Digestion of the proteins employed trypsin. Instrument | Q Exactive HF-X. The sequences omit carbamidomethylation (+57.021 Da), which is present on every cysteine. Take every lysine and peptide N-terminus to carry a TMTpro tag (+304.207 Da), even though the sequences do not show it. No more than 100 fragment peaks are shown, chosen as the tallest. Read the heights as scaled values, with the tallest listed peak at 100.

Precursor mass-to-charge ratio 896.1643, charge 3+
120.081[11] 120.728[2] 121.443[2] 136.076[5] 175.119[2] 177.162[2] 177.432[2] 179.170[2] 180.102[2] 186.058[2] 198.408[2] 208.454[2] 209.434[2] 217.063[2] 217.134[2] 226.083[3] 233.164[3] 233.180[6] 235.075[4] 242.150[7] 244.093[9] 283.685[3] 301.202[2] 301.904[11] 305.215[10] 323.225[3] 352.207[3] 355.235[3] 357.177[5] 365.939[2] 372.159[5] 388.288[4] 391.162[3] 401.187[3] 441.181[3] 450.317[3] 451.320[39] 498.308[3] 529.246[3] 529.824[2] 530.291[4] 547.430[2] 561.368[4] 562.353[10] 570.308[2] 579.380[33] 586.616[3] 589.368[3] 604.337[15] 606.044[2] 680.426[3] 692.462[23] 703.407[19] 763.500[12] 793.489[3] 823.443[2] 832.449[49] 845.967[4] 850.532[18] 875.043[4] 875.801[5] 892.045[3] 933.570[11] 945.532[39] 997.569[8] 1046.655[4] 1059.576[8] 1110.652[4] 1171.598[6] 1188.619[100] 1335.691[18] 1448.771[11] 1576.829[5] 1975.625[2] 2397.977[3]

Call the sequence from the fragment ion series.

The precursor ion (m/z 896.1643, charge 3+) has a neutral mass of 2685.471 Da.

For the y series, read from the C-terminus and start from water plus a proton (19.018):
y1 451.320: +432.302 = K(+304.21)
y2 579.380: +128.060 = Q
y3 692.462: +113.082 = L/I
y4 763.500: +71.038 = A
y5 850.532: +87.032 = S
y6 997.569: +147.037 = M(+15.99)
y7 1110.652: +113.083 = L/I
Subtract the last y ion from the whole peptide (MH+): 1575.83 = a gap that this step does not resolve

Beginning at a proton (1.007), read the b ions from the N-terminus:
b? 604.337: +603.330 = a gap that this step does not resolve
b? 703.407: +99.070 = V
b? 832.449: +129.042 = E
b? 945.532: +113.083 = L/I
b? 1059.576: +114.044 = N
b? 1188.619: +129.043 = E
b? 1335.691: +147.072 = F
b? 1448.771: +113.080 = L/I
b? 1576.829: +128.058 = Q

The steps fix <603.330>VELNEFLQLM[Oxidation]SALQK, where a mass stands for residues that they leave open. Mass does not tell L from I, so L stands for either.

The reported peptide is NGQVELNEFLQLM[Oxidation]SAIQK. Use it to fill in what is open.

603.330 = [TMTpro]-NGQ (calculated 603.330)
Total: 2685.466 Da calculated, 2685.471 Da from the precursor.

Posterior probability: 99%
Explained peaks: 120.08 (imm. F), 217.06 (internal-M[Oxidation]S-H2O), 226.08 (internal-NE-H2O), 235.08 (internal-M[Oxidation]S), 242.15 (internal-LQ), 244.09 (internal-NE), 305.22 (cleaved tag), 355.24 (internal-LQL), 357.18 (internal-QVE), 391.16 (internal-NEF), 451.32 (y1), 561.37 (y2-H2O), 562.35 (y2-NH3), 579.38 (y2), 604.34 (b3), 692.46 (y3), 703.41 (b4), 763.50 (y4), 832.45 (b5), 850.53 (y5), 933.57 (y6-CH4SO), 945.53 (b6), 997.57 (y6), 1046.66 (y7-CH4SO), 1059.58 (b7), 1110.65 (y7), 1171.60 (b8-NH3), 1188.62 (b8), 1335.69 (b9), 1448.77 (b10), 1576.83 (b11)